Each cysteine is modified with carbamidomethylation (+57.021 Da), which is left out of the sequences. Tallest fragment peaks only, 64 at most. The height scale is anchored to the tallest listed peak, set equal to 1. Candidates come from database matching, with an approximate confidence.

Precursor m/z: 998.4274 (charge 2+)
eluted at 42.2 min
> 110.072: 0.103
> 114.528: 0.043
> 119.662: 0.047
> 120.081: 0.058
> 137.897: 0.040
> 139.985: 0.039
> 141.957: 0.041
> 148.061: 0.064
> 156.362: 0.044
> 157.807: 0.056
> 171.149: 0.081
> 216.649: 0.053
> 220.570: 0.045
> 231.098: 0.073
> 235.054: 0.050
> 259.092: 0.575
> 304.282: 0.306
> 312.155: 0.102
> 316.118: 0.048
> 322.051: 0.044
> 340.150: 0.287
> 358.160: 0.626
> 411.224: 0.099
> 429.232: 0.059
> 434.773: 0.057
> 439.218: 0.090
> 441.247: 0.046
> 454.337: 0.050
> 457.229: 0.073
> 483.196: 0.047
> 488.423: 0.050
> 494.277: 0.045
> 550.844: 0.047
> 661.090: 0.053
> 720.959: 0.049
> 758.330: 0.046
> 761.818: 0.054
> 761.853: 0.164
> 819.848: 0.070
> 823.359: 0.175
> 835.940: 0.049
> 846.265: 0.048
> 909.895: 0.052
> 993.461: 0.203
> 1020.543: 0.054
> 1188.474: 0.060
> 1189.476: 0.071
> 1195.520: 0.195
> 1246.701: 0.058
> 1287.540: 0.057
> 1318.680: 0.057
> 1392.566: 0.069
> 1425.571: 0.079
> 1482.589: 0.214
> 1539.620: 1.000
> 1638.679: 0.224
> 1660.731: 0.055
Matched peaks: 148.061 y1; 823.359 y7; 993.461 y9; 1195.520 y11; 1425.571 y13; 1482.589 y14; 1539.620 y15; 1638.679 y16; 819.848 y16²⁺; 259.092 b2; 358.160 b3; 457.229 b4; 340.150 b3-H2O; 439.218 b4-H2O; 231.098 a2; 429.232 a4; 120.081 imm F
Leading candidate: EEVVGGDDSDGLRAEDGFE
How sure: firm, 99%
Modifications: none
Theoretical neutral mass: 1994.8341 Da
Mass error: +3.1 ppm
Bonds covered: 9 of 18
Protein match: Transcriptional repressor protein YY1 (YY1, P25490)
Residues: 110-128
Stretches of unproven order: S9-D10, G11-L12, R13-F18

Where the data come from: The sample was obtained from Homo sapiens. The sample: strain: U2OS; material: cells; extract: SUMO-modified peptides enriched; method: Q Exactive HF, fractionated; fraction: fraction 0. Precursor fragmentation: HCD.